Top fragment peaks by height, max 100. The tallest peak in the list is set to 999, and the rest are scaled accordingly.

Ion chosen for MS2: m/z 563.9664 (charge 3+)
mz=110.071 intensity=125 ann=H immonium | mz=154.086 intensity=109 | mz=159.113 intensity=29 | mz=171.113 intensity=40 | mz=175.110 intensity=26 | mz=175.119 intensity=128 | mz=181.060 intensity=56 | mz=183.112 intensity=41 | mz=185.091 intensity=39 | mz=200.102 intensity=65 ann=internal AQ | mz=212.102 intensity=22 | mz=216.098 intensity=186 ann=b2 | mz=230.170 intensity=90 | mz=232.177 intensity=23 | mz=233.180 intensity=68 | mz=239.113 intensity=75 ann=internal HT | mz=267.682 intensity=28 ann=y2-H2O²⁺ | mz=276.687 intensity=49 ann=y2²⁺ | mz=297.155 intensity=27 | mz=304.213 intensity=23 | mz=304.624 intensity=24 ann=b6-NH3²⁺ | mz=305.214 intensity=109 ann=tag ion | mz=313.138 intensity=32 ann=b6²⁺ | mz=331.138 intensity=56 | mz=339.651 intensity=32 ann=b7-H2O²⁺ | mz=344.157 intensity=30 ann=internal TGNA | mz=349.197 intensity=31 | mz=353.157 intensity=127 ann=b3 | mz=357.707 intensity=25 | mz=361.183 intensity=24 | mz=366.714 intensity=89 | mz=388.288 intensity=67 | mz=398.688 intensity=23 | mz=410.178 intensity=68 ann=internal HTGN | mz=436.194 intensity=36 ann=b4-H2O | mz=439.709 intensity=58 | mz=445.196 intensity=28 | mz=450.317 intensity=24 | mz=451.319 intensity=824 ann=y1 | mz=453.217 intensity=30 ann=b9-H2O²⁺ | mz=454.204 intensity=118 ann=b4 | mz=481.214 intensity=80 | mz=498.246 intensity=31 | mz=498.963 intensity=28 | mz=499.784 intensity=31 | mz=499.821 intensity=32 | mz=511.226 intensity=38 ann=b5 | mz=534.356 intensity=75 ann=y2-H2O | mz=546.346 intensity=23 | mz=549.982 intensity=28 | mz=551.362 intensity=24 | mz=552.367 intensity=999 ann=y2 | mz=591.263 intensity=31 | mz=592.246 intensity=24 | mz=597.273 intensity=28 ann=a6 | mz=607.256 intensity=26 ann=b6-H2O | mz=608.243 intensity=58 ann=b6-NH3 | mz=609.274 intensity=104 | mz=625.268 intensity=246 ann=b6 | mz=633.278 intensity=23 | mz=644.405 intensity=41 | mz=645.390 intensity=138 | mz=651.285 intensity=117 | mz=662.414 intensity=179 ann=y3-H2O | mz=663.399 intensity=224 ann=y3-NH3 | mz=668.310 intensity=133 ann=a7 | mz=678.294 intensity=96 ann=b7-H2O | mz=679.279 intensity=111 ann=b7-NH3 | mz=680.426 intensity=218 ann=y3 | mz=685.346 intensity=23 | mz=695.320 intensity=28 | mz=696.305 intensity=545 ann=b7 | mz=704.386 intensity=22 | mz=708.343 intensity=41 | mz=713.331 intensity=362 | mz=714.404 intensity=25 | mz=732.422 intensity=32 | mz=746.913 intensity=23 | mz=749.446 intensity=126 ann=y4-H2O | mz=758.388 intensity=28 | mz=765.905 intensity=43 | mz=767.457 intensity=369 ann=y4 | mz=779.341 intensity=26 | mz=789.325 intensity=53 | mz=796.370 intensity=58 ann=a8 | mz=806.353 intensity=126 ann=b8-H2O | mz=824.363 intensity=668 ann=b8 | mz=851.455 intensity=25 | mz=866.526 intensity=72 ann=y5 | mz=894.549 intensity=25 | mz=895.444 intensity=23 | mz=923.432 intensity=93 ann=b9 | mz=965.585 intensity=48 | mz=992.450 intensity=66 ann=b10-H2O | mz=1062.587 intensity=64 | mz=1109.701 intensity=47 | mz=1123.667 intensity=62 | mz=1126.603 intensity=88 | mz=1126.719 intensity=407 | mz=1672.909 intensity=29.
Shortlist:
- SQHTGNAQVSQTK(+304.21)	confident, 99%
Modified residues: a TMTpro tag on K13 | Monoisotopic mass: 1688.8767 Da | Share of listed intensity explained: 66% | Cleavages seen: 11 of 12 | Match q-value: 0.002 | Protein: ATP-dependent RNA helicase DDX1 (Ddx1, Q91VR5) | Location: 269-281 | Taxon: Mus musculus | Neutral mass: 1688.877 Da | Stretches of unproven order: S1-Q2

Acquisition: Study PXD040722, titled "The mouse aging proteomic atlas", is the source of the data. Sample: Mus musculus. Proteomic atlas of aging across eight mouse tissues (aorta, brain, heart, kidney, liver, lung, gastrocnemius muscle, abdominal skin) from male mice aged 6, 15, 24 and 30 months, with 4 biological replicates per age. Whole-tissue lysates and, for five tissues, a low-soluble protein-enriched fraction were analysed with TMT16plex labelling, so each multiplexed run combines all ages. Recorded for this sample: strain: C57BL/6J; genotype: wild type; mixed in run: ages 6, 15, 24 and 30 months. Cleaved with trypsin. Instrument | Orbitrap Fusion Lumos.